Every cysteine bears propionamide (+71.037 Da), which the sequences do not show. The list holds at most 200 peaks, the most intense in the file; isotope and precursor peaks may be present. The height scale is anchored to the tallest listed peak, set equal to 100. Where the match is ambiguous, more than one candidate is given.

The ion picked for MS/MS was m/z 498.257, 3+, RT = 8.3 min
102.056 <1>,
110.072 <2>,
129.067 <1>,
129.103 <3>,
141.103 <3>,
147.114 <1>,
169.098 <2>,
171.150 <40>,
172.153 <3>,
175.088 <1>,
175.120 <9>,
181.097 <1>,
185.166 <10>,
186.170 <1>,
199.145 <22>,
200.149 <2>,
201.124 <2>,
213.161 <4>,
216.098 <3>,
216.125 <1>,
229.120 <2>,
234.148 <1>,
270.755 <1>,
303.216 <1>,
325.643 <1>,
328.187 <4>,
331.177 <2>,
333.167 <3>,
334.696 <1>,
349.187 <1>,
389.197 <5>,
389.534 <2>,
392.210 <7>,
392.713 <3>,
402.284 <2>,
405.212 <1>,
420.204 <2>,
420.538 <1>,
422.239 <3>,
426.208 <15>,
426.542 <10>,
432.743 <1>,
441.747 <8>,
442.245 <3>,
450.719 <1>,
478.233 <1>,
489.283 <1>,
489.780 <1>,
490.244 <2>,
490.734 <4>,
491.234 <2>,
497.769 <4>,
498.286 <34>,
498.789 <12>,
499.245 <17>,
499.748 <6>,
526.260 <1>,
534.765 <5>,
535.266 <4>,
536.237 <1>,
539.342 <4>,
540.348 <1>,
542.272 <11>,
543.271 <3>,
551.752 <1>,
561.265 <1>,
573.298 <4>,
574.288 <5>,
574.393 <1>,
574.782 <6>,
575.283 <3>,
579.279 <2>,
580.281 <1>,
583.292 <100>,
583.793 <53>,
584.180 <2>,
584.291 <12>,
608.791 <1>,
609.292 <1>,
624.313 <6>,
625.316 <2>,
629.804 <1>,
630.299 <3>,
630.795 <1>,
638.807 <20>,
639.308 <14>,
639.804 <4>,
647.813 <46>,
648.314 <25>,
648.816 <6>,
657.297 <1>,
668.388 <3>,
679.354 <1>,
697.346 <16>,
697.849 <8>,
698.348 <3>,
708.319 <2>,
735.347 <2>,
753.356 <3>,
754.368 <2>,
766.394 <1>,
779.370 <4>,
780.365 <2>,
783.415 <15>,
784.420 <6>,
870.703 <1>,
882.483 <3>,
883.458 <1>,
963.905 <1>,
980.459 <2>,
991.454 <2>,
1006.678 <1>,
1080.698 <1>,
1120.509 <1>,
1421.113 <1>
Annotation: 175.120 (y1), 405.212 (y3), 542.272 (y4), 657.297 (y5), 450.719 (y7++), 534.765 (y9++), 583.292 (y10++), 389.197 (y10+++), 647.813 (y11++), 697.346 (y12++), 199.145 (b2), 328.187 (b3), 980.459 (y8-NH3), 490.244 (y8-H2O++), 490.734 (y8-NH3++), 574.288 (y10-H2O++), 574.782 (y10-NH3++), 638.807 (y11-H2O++), 171.150 (a2), 141.103 (internal PA-CO), 169.098 (internal PA), 201.124 (internal VE-CO), 229.120 (internal VE), 624.313 (internal PAPSRD), 102.056 (E immonium), 110.072 (H immonium), 172.153 (a2 13C), 200.149 (b2 13C), 389.534 (y10+++ 13C), 491.234 (y8-NH3++ 13C), 535.266 (y9++ 13C), 543.271 (y4 13C), 575.283 (y10-NH3++ 13C), 583.793 (y10++ 13C), 584.291 (y10++ 13C2), 625.316 (internal PAPSRD 13C), 639.308 (y11-H2O++ 13C), 639.804 (y11-H2O++ 13C2), 648.314 (y11++ 13C), 648.816 (y11++ 13C2), 697.849 (y12++ 13C), 698.348 (y12++ 13C2)
Match: VVEPAPSRDHTER
Confidence in the match: high, 99%
Not ruled out: none in contention
Mods: none
Chemical formula: C62H101N21O22
Monoisotopic mass: 1491.7430 Da
Matched intensity: 65%
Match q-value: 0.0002
Protein match: 3-phosphoshikimate 1-carboxyvinyltransferase (aroA, A0A1M6HH97)
Location: 188-200
Residues the ladder does not order: A5-P6, S7-R8, T11-E12
Probable co-eluting peptide: LVDEHVKR, 2+, precursor 498.29. Ions: 213.161 (b2), 303.216 (y2), 402.284 (y3), 539.342 (y4), 668.388 (y5), 783.415 (y6), 882.483 (y7)

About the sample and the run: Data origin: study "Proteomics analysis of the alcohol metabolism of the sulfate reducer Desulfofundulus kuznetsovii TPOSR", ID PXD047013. Taxon: Desulfofundulus sp. TPOSR. Sample conditions: strain: TPOSR (DSM 110707); genome: GCF_011393055.1; material: cells; treatment: lactate (20 mM) as electron donor; time: mid-exponential phase. Enzyme: trypsin. Peptides were fragmented with HCD and the spectra were recorded on Orbitrap Exploris 480.